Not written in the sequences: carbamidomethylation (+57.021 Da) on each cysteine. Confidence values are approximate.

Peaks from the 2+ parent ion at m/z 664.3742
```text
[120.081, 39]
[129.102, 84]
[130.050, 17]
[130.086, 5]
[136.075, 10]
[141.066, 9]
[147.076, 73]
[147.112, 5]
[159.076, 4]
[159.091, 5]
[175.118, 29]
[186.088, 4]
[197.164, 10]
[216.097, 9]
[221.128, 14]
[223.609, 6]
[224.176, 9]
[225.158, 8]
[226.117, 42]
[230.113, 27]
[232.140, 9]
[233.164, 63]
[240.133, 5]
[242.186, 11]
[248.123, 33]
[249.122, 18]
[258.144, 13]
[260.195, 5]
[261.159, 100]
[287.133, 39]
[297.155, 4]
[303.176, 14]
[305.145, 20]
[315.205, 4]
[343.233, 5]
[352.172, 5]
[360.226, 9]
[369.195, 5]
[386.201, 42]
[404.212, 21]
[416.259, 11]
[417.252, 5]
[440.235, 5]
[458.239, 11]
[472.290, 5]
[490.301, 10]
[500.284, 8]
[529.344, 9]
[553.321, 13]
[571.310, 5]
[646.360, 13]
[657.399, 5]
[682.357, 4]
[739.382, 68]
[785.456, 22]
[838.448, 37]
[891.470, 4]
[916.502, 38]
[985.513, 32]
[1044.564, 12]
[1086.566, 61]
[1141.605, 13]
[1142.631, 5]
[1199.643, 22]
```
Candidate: KLTFVGELAHGR
Match confidence: 99%
Elemental formula: C60H98N18O16 | Monoisotopic mass: 1326.7408 Da | Error: -5.2 ppm | Matched intensity: 30% | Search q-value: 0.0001 | Protein match: Endoplasmic reticulum mannosyl-oligosaccharide 1,2-alpha-mannosidase (Man1b1, A2AJ15) | Location: 465-476 | Precursor neutral mass: 1326.734 Da | Stretches of unproven order: none
Fragment matches:
175.12  y1
232.14  y2
369.20  y3
440.24  y4
553.32  y5
682.36  y6
739.38  y7
838.45  y8
985.51  y9
1086.57  y10
1199.64  y11
242.19  b2
343.23  b3
490.30  b4
352.17  y3-NH3
224.18  b2-H2O
225.16  b2-NH3
472.29  b4-H2O
120.08  imm(F)

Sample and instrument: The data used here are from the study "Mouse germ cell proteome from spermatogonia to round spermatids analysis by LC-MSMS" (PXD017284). Sample source (organism): Mus musculus. Experimental condition: material: male germ cells; fraction: fraction 5. The digest was prepared with trypsin. Fragmentation was carried out by HCD, with Q Exactive HF as the instrument.